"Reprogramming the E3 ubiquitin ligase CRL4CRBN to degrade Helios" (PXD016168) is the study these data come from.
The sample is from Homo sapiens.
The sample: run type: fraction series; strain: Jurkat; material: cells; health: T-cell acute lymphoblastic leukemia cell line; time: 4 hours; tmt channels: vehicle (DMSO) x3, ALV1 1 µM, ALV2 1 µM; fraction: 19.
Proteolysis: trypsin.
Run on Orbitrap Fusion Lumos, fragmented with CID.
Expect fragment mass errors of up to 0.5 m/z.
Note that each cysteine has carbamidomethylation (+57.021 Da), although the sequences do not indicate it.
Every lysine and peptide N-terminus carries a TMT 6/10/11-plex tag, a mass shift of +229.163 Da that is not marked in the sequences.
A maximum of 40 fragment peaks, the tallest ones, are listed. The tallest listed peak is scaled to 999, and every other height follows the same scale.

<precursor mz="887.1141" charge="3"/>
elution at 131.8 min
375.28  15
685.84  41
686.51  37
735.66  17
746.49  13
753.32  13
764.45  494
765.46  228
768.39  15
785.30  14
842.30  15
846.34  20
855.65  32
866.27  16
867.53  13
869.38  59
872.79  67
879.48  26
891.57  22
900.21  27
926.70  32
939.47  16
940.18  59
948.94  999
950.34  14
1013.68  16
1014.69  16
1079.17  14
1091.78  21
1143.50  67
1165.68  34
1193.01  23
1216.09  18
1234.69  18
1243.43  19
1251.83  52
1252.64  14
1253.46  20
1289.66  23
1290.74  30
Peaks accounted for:
- b(15)²⁺, 948.94
- y(6), 764.45
- y(6) isotope, 765.46
- b(18)²⁺, 1143.50
- b(10)²⁺, 685.84
- y(7), 879.48
- y(11), 1289.66
- b(19)²⁺, 1193.01
Best match: TFTSSFLNSRPTPDDPYEVTR (99%)
Modifications: only the fixed ones; Formula: C115[13C]4H180N29[15N]O39; Error: +2.9 ppm; Explained intensity: 71%; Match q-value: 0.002; Source protein: N-acyl-aromatic-L-amino acid amidohydrolase (carboxylate-forming) (ACY3, Q96HD9); Organism: Homo sapiens; Precursor neutral mass: 2658.320 Da; Residues the ladder does not order: T1-R10, P11-D14, P16-E18, T20-R21